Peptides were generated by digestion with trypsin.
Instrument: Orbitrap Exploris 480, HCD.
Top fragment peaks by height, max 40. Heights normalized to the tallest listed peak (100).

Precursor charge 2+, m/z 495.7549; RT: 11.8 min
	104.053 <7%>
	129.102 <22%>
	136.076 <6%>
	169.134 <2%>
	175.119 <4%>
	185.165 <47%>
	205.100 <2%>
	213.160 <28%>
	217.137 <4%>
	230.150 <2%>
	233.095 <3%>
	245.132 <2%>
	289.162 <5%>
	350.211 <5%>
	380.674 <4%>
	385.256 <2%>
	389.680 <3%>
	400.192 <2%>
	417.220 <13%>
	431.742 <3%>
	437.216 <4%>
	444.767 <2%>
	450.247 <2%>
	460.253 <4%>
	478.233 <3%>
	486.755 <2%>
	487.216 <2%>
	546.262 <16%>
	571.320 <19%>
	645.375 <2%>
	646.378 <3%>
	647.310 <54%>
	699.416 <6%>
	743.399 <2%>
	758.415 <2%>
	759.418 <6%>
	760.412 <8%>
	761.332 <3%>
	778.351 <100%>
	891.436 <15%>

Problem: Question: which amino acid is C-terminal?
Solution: The residue is arginine (R).

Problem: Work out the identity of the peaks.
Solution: 104.053 [imm. M], 175.119 [y1], 185.165 [a2], 205.100 [internal-MT-CO], 213.160 [b2], 217.137 [internal-LM-CO], 233.095 [internal-MT], 245.132 [internal-LM], 289.162 [y3], 380.674 [y7-H2O++], 389.680 [y7++], 400.192 [y4-NH3], 417.220 [y4], 437.216 [y8-H2O++], 486.755 [precursor-H2O++], 546.262 [y5], 647.310 [y6], 761.332 [y7-NH3], 778.351 [y7], 891.436 [y8]

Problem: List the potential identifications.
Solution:
1) VLMTEQGGR (prob. 0.99)

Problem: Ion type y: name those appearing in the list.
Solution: y1, y3, y4, y5, y6, y7 and y8.

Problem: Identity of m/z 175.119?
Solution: m/z 175.119 corresponds to y1, i.e. the last residue (R), charge 1+.

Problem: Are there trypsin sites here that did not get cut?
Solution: None were missed.